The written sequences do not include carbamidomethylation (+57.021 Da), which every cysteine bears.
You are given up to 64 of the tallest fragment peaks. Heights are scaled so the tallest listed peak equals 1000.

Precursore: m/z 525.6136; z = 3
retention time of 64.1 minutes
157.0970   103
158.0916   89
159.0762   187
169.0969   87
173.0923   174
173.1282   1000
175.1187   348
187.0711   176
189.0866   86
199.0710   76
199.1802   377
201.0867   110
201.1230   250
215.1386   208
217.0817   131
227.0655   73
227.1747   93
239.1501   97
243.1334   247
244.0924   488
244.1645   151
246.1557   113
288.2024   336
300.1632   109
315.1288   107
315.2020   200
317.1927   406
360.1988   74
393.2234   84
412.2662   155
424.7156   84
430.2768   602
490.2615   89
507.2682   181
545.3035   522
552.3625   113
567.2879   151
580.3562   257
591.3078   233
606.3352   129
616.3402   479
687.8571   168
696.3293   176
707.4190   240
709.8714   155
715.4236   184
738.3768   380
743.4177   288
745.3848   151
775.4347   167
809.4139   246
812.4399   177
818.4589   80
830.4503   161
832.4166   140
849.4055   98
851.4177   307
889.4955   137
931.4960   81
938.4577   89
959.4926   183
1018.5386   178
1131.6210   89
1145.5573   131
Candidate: GVVRPAYSEADIAAR
ID confidence: 0.99
Mass error: -1.4 ppm | Matched intensity: 38% | Bonds covered: 11 of 14 | Protein match: Amidase, hydantoinase/carbamoylase family (SPO3304, Q5LNA8) | Position in protein: 26-40 | Protein's organism: Ruegeria pomeroyi | Order not shown by the fragments: G1-V2, V3-R4, P5-A6
Peak assignments:
175.12	y(1)
246.16	y(2)
317.19	y(3)
430.28	y(4)
545.30	y(5)
616.34	y(6)
745.38	y(7)
832.42	y(8)
709.87	y(13)++
157.10	b(2)
412.27	b(4)
580.36	b(6)
743.42	b(7)
830.45	b(8)
959.49	b(9)
1145.56	b(11)
158.09	y(1)-NH3
300.16	y(3)-NH3
812.44	b(8)-H2O
552.36	a(6)
715.42	a(7)
931.50	a(9)

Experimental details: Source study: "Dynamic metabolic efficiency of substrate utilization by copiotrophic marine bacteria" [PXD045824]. Organisms in this study: Alteromonas macleodii and Ruegeria pomeroyi DSS-3. Protein extracts, tryptic digest; trap and C18 Reprosil-Gold nanoLC column, 190 min formic acid/acetonitrile gradient; Orbitrap Fusion, orbitrap MS1 at 240000 resolution, data-dependent ion-trap MS/MS, label-free. Conditions of this sample: strain: DSS-3; material: cells; medium: acetate. Digestion of the proteins employed trypsin. The mass spectrometer was Orbitrap Fusion.